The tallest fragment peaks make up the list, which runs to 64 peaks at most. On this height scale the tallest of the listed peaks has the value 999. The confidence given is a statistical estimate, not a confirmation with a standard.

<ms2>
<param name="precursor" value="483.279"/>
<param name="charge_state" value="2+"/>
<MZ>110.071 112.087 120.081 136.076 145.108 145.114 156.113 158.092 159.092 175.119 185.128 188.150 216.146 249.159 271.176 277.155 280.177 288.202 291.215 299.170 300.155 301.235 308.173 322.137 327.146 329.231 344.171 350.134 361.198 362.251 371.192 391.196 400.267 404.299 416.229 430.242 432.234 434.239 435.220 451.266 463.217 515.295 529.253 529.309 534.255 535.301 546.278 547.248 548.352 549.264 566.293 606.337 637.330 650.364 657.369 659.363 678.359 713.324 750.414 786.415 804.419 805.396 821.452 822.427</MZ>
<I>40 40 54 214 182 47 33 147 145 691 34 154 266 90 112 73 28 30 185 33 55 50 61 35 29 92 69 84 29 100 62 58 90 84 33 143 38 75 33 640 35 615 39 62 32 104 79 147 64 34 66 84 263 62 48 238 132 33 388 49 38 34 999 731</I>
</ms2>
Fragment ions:
m/z 175.119: y1
m/z 288.202: y2
m/z 451.266: y3
m/z 566.293: y4
m/z 637.330: y5
m/z 750.414: y6
m/z 216.146: b1
m/z 329.231: b2
m/z 400.267: b3
m/z 515.295: b4
m/z 678.359: b5
m/z 158.092: y1-NH3
m/z 271.176: y2-NH3
m/z 434.239: y3-NH3
m/z 549.264: y4-NH3
m/z 188.150: a1
m/z 301.235: a2
m/z 650.364: a5
m/z 185.128: int. LA
m/z 249.159: int. YI-CO
m/z 277.155: int. YI
m/z 300.155: int. LAD
m/z 350.134: int. ADY
m/z 463.217: int. LADY
m/z 112.087: imm(R-NH3)
m/z 136.076: imm(Y)
m/z 145.108: cleaved tag
Putative IDs:
1. [iTRAQ4plex]-ALADYIR (50%)
2. [iTRAQ4plex]-AIADYLR (50%)
Observed mass: 964.543 Da

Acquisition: Sample origin: Mus musculus. Conditions of this sample: material: sperm; itraq mix: Cmtm4 knockout and wild type. Proteins were subjected to digestion with trypsin. Instrument: Q Exactive.